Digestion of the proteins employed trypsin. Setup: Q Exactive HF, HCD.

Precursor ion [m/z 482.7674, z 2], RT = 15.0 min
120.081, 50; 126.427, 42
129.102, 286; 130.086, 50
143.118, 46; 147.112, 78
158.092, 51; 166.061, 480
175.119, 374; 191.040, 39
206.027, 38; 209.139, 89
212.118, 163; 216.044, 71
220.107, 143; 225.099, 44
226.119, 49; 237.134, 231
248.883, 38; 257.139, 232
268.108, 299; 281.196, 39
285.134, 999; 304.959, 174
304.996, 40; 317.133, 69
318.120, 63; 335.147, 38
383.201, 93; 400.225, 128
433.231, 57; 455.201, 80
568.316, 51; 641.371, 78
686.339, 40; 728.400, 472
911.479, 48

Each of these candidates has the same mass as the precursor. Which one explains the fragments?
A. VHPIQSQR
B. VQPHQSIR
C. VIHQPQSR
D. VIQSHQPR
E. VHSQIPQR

Choice E, VHSQIPQR.

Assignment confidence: firm
Peak assignments:
| m/z | ion |
|---|---|
| 158.092 | y1-NH3 |
| 175.119 | y1 |
| 209.139 | a2 |
| 237.134 | b2 |
| 383.201 | y3-NH3 |
| 400.225 | y3 |
| 433.231 | y7++ |
| 641.371 | y5 |
| 728.400 | y6 |